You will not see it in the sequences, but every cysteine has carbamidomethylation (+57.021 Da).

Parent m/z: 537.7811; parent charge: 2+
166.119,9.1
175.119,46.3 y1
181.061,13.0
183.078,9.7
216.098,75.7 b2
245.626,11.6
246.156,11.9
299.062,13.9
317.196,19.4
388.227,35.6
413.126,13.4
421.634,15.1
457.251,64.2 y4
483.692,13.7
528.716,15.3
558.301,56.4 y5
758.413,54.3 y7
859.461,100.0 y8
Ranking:
1) SQTSLTPGQR 99%
Modifications: none
Elemental formula: C43H75N15O17
Theoretical neutral mass: 1073.5465 Da
Error: +1.0 ppm
Matched intensity: 69%
Cleavages seen: 5 of 9
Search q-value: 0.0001
Protein match: 2-methylisocitrate lyase (prpB, Q9I5E2)
Location: 2-11

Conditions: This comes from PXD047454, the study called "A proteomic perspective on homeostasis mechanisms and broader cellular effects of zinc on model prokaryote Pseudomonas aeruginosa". Source species: Pseudomonas aeruginosa PAO1. Sample details: material: cells; medium: M9 minimal medium; time: 16 h (mid-log phase). The protease used was trypsin. Analysis was carried out on Q Exactive.